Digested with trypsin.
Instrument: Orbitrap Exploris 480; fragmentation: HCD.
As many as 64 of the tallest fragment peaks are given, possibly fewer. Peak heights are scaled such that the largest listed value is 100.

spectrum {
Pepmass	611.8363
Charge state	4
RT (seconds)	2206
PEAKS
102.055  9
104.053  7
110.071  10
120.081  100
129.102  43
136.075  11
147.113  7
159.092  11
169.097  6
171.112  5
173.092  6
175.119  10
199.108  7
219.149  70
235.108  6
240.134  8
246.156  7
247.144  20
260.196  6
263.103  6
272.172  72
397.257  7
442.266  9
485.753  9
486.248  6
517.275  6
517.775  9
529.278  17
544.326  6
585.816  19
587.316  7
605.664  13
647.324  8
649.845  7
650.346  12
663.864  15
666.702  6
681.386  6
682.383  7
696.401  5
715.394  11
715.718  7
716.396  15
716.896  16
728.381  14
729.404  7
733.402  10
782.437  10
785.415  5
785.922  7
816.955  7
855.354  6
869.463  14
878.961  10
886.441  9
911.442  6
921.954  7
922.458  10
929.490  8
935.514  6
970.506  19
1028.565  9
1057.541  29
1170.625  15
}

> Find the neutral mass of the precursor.
The neutral mass is 2443.316 Da, from (m/z − 1.00728) × 4.

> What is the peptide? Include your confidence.
1. FVAEKLSTLEGVLSTSTHFHLK - very strong

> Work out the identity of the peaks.
y1 = 147.113; y2 = 260.196; y3 = 397.257; y4 = 544.326; y5 = 681.386; y6 = 782.437; y7 = 869.463; y8 = 970.506; y8 2+ = 485.753; y9 = 1057.541; y9 2+ = 529.278; y10 = 1170.625; y10 2+ = 585.816; y12 2+ = 663.864; y13 2+ = 728.381; y16 2+ = 878.961; y17 2+ = 935.514; y18 3+ = 666.702; y20 3+ = 733.402; b2 = 247.144; y1-H2O = 129.102; b14-NH3 2+ = 729.404; a2 = 219.149; internal-VA = 171.112; internal-AEKL = 442.266; E immonium = 102.055; H immonium = 110.071; F immonium = 120.081

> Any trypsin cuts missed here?
Yes, 1: after K5.

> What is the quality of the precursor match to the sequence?
+2.0 ppm, based on a calculated m/z of 611.8351.

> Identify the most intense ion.
Ion: F immonium. m/z: 120.081. Corresponds to the immonium ion of phenylalanine.

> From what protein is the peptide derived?
Transcriptional regulator, AsnC family (Amuc_1770, B2UMN2), residues 118 to 139.